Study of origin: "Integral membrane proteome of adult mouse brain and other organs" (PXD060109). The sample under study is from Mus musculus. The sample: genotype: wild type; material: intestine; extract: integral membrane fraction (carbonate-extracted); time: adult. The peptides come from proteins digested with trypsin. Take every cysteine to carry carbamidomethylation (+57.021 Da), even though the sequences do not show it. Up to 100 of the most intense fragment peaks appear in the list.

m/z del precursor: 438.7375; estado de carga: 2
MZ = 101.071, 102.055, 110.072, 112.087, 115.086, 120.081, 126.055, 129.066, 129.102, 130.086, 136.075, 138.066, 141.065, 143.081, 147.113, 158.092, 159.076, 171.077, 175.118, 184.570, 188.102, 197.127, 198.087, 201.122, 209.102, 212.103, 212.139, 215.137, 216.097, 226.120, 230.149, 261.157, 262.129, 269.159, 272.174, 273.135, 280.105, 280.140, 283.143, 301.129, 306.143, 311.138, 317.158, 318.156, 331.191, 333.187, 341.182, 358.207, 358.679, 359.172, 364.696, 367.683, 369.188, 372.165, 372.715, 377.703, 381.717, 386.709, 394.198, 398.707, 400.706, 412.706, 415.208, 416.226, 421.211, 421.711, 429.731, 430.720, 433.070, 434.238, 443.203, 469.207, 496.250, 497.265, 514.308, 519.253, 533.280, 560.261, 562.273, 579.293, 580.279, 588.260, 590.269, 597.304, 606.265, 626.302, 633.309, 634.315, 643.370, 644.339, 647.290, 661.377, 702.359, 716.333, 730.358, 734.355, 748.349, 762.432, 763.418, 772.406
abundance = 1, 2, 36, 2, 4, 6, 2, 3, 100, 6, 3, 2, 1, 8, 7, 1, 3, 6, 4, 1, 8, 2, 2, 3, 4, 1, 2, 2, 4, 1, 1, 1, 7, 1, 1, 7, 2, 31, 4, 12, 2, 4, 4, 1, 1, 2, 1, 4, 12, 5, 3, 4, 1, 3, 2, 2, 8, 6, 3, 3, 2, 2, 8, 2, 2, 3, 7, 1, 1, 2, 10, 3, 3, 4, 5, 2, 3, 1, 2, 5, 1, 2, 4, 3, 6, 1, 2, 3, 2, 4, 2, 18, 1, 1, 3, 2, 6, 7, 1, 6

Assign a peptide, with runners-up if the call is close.
NTFRPNK
Match confidence: 0.99

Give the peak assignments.
| m/z | ion |
|---|---|
| 129.102 | y1-H2O |
| 661.377 | y5 |
| 188.102 | a2 |
| 381.717 | y6++ |
| 147.113 | y1 |
| 762.432 | y6 |
| 429.731 | prec-H2O++ |
| 120.081 | immonium F |
| 130.086 | y1-NH3 |
| 514.308 | y4 |
| 216.097 | b2 |
| 358.207 | y3 |
| 644.339 | y5-NH3 |
| 730.358 | b6 |
| 198.087 | b2-H2O |
| 112.087 | immonium R-NH3 |
| 372.715 | y6-H2O++ |
| 331.191 | y5++ |
| 341.182 | y3-NH3 |
| 261.157 | y2 |

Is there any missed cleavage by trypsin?
The peptide contains none.

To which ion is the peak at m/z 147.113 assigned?
The ion y1 accounts for m/z 147.113: the last residue (K), charge 1+.

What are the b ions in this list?
b2 and b6.